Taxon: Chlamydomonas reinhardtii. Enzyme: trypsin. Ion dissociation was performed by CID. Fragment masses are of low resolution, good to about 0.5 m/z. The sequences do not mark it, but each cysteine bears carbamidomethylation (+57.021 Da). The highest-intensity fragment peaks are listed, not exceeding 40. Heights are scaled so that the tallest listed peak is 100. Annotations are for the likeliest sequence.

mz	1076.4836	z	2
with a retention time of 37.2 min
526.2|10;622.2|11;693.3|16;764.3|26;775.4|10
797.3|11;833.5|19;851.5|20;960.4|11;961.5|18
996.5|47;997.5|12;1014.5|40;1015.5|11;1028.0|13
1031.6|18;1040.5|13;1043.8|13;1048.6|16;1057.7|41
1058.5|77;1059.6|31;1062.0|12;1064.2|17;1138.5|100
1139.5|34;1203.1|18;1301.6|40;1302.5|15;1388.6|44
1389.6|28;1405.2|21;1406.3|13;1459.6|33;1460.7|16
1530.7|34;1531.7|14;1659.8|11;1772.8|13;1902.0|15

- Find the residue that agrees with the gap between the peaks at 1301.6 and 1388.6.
  Gap 87.0: serine (S), residue mass 87.0.

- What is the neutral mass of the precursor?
  Mass (neutral) 2150.953 Da, computed as (m/z − 1.00728) × 2.

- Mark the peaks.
  526.2 y4, 797.3 y7 +EAA, 1138.5 y10 +PED, 1301.6 y11 +Y, 1388.6 y12 +S, 1459.6 y13 +A, 1530.7 y14 +A, 1659.8 y15 +E, 1772.8 y16 +L, 1902.0 y17 +E, 622.2 b5, 693.3 b6 +A, 764.3 b7 +A, 851.5 b8 +S, 1014.5 b9 +Y, 833.5 b8-H2O, 996.5 b9-H2O, 997.5 b9-H2O isotope, 1015.5 b9 isotope, 1139.5 y10 isotope, 1302.5 y11 isotope, 1389.6 y12 isotope, 1460.7 y13 isotope, 1531.7 y14 isotope

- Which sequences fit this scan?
  IHELEAASYPEDEAATYDK
Chance of being right: 90%

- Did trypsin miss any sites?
  Count: 0.